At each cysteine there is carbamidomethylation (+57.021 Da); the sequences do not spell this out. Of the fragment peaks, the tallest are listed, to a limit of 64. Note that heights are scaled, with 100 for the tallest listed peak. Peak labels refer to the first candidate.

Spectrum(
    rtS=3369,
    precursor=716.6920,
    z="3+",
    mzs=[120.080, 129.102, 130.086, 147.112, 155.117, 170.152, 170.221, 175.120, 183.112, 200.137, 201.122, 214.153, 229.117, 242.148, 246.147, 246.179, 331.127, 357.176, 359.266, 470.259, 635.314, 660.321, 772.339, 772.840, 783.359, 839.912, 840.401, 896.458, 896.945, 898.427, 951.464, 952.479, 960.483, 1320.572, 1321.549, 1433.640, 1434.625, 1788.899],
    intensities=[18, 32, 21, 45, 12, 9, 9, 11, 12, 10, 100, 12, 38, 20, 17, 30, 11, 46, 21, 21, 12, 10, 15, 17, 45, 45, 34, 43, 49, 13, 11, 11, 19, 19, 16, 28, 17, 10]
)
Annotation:
  147.112 y1
  246.179 y2
  359.266 y3
  783.359 y13++
  839.912 y14++
  896.458 y15++
  960.483 y16++
  229.117 b2
  357.176 b3
  470.259 b4
  129.102 y1-H2O
  130.086 y1-NH3
  951.464 y16-H2O++
  201.122 a2
  214.153 int(LQ-CO)
  242.148 int(LQ)
Ranked matches:
* N[Deamidated]LQLLMDRVDEMSQDIVK (confidence 90%)
Molecular formula: C90H154N24O32S2
Precursor mass error: -2.8 ppm
Explained intensity: 60%
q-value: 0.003
Organism: Homo sapiens
Neutral mass: 2147.054 Da

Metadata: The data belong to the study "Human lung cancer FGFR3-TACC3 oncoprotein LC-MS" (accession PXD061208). In terms of species, the sample is from Homo sapiens. RIPA lysis, anti-FLAG M2 bead immunoprecipitation, FASP trypsin digestion; nanoLC (C18, 60 min gradient) on Orbitrap Exploris 480 with FAIMS (-40/-60 V), DDA HCD, label-free. Proteolysis was carried out with trypsin. How were the spectra acquired? On Orbitrap Exploris 480, using HCD.